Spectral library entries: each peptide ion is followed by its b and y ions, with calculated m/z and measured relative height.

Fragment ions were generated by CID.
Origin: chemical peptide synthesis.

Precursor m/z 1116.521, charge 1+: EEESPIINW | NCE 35
798.388, 100% b7;
642.361, 74% y5;
912.431, 51% b8;
685.304, 28% b6;
729.393, 21% y6;
858.436, 6% y7;
432.224, 5% y3;
475.167, 4% b4;
388.135, 3% b3;
572.220, 3% b5

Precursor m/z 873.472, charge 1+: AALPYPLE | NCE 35
618.313, 100% y5;
358.197, 30% y3;
726.419, 19% b7;
516.282, 14% b5;
731.397, 13% y6;
613.334, 3% b6;
261.145, 2% y2;
521.261, 2% y4

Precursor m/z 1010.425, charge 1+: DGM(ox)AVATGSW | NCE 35
806.335, 100% b9;
561.234, 61% b6;
490.197, 57% b5;
662.281, 56% b7;
521.235, 33% y5;
719.303, 30% b8;
620.304, 13% y6;
691.341, 13% y7;
895.398, 11% y9;
391.128, 9% b4;
838.376, 7% y8;
450.198, 4% y4;
320.091, 2% b3

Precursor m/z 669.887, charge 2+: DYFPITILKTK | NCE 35
913.608, 100% y8;
530.842, 52% y9(2+);
612.374, 27% y10(2+);
279.098, 16% b2;
457.308, 15% y8(2+);
703.471, 12% y6;
426.166, 10% b3;
489.340, 10% y4;
1060.677, 7% y9;
376.255, 6% y3;
816.555, 6% y7;
602.424, 4% y5;
636.303, 4% b5;
248.160, 3% y2;
408.781, 3% y7(2+);
523.219, 3% b4;
850.435, 3% b7;
1192.661, 3% b10;
546.310, 2% b9(2+);
596.834, 2% b10(2+);
737.350, 2% b6;
963.519, 2% b8

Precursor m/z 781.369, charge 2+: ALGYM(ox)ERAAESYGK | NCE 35
1108.509, 100% b10;
454.230, 90% y4;
689.309, 81% y12(2+);
1358.604, 45% b12;
881.448, 29% y8;
1195.541, 26% b11;
367.198, 23% y3;
454.718, 23% b8(2+);
583.272, 23% y5;
979.467, 23% b9;
1415.626, 23% b13;
660.798, 19% y11(2+);
725.346, 19% y7;
654.309, 16% y6;
708.317, 13% b13(2+);
745.851, 13% y13(2+);
837.392, 13% b7;
1010.490, 13% y9;
681.291, 10% b6;
908.429, 10% b8;
1157.526, 10% y10;
1377.610, 10% y12;
419.200, 6% b7(2+);
579.266, 6% y10(2+);
598.274, 6% b11(2+)

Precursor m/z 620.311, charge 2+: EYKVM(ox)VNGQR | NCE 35
555.790, 100% y9(2+);
474.242, 80% y4;
720.346, 70% y6;
819.414, 70% y7;
520.277, 30% b4;
573.310, 20% y5;
360.199, 10% y3

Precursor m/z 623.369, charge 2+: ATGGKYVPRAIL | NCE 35
831.509, 100% y7;
569.377, 75% y5;
668.445, 66% y6;
557.822, 55% b11(2+);
537.327, 41% y10(2+);
677.362, 25% b7;
578.293, 20% b6;
587.851, 16% y11(2+);
230.114, 12% b3;
508.816, 11% y9(2+);
415.230, 10% b5;
501.280, 10% b10(2+);
472.324, 9% y4;
465.761, 7% b9(2+);
480.305, 6% y8(2+);
959.604, 5% y8;
1073.647, 5% y10;
1016.625, 4% y9;
287.135, 3% b4;
416.258, 2% y7(2+);
1001.553, 2% b10;
1114.637, 2% b11;
774.414, 1% b8

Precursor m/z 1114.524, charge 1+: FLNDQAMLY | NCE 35
933.450, 100% b8;
820.366, 35% b7;
689.325, 15% b6;
618.288, 6% b5;
490.230, 5% b4;
854.371, 3% y7;
497.243, 2% y4;
625.301, 2% y5;
740.328, 2% y6;
375.203, 1% b3;
426.206, 1% y3

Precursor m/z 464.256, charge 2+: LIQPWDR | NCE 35
701.337, 100% y5;
227.175, 39% b2;
573.278, 18% y4;
351.172, 10% y5(2+);
175.119, 2% y1;
407.714, 2% y6(2+);
814.421, 2% y6

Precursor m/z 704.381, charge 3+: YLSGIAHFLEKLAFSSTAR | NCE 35
917.994, 100% y17(2+);
686.885, 55% b12(2+);
668.336, 33% y6;
739.373, 26% y7;
789.425, 24% y14(2+);
722.403, 18% b13(2+);
611.843, 14% y11(2+);
521.268, 13% y5;
753.907, 13% y13(2+);
852.457, 12% y8;
874.478, 12% y16(2+);
1131.583, 11% b10;
630.343, 10% b11(2+);
795.938, 8% b14(2+);
969.012, 7% b18(2+);
434.236, 6% y4;
277.155, 5% b2;
370.190, 5% y7(2+);
490.780, 5% y9(2+);
839.454, 5% b15(2+);
974.536, 5% y18(2+);
685.377, 4% y12(2+);
1002.541, 4% b9;
371.698, 3% b7(2+);
534.292, 3% b5;
555.301, 3% y10(2+);
605.329, 3% b6;
742.388, 3% b7;
845.967, 3% y15(2+);
882.970, 3% b16(2+);
889.457, 3% b8;
933.493, 3% b17(2+);
261.138, 2% y5(2+);
347.204, 2% y3;
364.187, 2% b3;
421.208, 2% b4;
566.295, 2% b10(2+);
980.552, 2% y9;
1259.678, 2% b11;
426.732, 1% y8(2+);
445.232, 1% b8(2+);
501.774, 1% b9(2+)